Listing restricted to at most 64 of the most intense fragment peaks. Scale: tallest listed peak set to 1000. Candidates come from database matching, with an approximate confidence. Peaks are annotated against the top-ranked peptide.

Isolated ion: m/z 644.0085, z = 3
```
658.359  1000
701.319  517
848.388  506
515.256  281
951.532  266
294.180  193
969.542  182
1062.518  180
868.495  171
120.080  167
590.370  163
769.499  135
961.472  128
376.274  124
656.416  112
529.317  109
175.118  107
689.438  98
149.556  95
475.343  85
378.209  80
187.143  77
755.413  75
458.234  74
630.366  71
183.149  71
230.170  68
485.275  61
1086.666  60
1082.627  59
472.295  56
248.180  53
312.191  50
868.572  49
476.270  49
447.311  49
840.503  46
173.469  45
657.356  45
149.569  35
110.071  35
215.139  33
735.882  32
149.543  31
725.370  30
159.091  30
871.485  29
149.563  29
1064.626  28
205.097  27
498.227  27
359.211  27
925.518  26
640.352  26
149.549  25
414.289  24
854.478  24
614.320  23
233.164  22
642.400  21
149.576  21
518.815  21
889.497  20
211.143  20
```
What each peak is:
  175.118 y1 +R
  458.234 y4 +PAD
  515.256 y5 +G
  701.319 y7 +GE
  848.388 y8 +F
  961.472 y9 +L
  1062.518 y10 +T
  359.211 b1 +(tmt)-E
  472.295 b2 +L
  529.317 b3 +G
  658.359 b4 +E
  755.413 b5 +P
  868.495 b6 +I
  969.542 b7 +T
  1082.627 b8 +L
  498.227 y5-NH3
  640.352 b4-H2O
  951.532 b7-H2O
  630.366 a4
  840.503 a6
  183.149 internal-PI-CO
  187.143 internal-IT-CO
  205.097 internal-FG
  211.143 internal-PI
  215.139 internal-IT
  294.180 internal-PIT-H2O
  312.191 internal-PIT
  120.080 immonium F
  230.170 cleaved tag
Ranking:
- (tmt)-ELGEPITLFGEGPADR, very strong, 99%
Share of listed intensity explained: 72%; Cleavages seen: 12 of 15; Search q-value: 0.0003; From protein: Pre-mRNA processing factor 4 (PRP4)-like domain-containing protein (CTHT_0054790, G0SBU2); Location: 77-92; Species: Chaetomium thermophilum; Residues whose order the peaks leave open: G10-E11, P13-D15

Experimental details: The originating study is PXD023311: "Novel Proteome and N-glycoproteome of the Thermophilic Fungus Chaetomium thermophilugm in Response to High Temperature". Species sampled: Thermochaetoides thermophila. Sample details: strain: CGMCC 3.17990; material: mycelium; medium: CCM medium; time: 3 days growth; temperature: 30, 50 and 55 °C mixed in one TMT set; fraction: 8. Peptides were produced with trypsin as the protease. The instrument in this experiment was Q Exactive Plus; ions were fragmented by HCD.